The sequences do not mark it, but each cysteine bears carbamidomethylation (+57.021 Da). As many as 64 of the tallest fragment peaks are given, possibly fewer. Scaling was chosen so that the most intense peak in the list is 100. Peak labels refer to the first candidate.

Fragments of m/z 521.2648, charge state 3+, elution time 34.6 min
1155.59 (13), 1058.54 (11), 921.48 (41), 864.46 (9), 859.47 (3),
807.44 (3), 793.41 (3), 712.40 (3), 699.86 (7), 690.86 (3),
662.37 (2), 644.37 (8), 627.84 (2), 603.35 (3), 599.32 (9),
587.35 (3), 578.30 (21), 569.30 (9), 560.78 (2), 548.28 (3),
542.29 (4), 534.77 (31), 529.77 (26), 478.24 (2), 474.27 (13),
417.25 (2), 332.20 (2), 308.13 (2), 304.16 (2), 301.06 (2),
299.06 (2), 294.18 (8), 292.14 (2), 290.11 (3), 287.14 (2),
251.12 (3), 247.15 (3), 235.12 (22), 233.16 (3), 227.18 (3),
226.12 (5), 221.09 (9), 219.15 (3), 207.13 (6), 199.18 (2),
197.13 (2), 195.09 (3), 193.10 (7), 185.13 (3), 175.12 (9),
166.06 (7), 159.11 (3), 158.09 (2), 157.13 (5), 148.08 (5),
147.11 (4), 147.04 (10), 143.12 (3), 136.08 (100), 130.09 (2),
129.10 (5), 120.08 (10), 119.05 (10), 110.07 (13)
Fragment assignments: 110.07 immonium H, 136.08 immonium Y, 158.09 y1-NH3, 175.12 y1, 193.10 a2, 195.09 int HG, 197.13 int VP, 207.13 int PH-CO, 221.09 b2, 235.12 int PH, 287.14 y2-NH3, 290.11 b3-H2O, 292.14 int PHG, 294.18 y5^2, 304.16 y2, 308.13 b3, 417.25 y3, 474.27 y4, 529.77 y10^2, 569.30 y11-H2O^2, 578.30 y11^2, 587.35 y5, 627.84 y12^2, 644.37 y6, 690.86 y14-H2O^2, 699.86 y14^2, 807.44 y7, 864.46 y8, 921.48 y9, 1058.54 y10, 1155.59 y11
Proposed peptide: YGSVPHGGYGLGLER
Confidence in the match: 99%
PTMs: none
Formula: C70H104N20O21
Calculated monoisotopic mass: 1560.7685 Da
Precursor mass error: +2.6 ppm
Share of listed intensity explained: 70%
Bond coverage: 14 of 14
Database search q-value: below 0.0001

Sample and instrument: Protease for the digest: trypsin. The experiment used HCD for fragmentation.